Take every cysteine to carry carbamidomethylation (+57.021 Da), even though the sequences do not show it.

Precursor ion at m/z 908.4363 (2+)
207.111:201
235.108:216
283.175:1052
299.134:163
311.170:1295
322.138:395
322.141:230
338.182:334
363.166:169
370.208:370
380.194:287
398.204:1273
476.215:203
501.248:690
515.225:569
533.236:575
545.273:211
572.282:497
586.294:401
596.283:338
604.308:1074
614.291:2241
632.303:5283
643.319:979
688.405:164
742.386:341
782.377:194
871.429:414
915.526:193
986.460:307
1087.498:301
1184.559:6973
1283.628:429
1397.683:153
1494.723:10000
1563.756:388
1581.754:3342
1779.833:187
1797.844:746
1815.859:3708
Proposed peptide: SFSPGGVPTDEVAAYYR
Assignment confidence: 0.99
Molecular formula: C82H118N20O27
Monoisotopic mass: 1814.8475 Da
Share of listed intensity explained: 88%
Bond coverage: 14 of 16
Species: Caulobacter vibrioides
Residues the ladder does not order: S1-F2, Y16-R17
Fragment assignments:
1494.72: y14
1184.56: y10
632.30: b7
1815.86: p
1581.75: y15
614.29: b7-H2O
311.17: PGGV internal
604.31: a7
643.32: y5
501.25: y3
533.24: b6
515.23: b6-H2O
572.28: y4
1283.63: y11
871.43: y7
1563.76: y15-H2O
742.39: y6
338.18: y2
986.46: y8
1087.50: y9
322.14: b3
235.11: b2
476.22: b5
207.11: a2
782.38: y15-H2O++
299.13: SPGG internal
1397.68: y13

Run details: The biological source of the sample is Caulobacter vibrioides NA1000. The sample: strain: NA1000; material: whole cells. The digestion used trypsin. MS instrument: timsTOF Pro.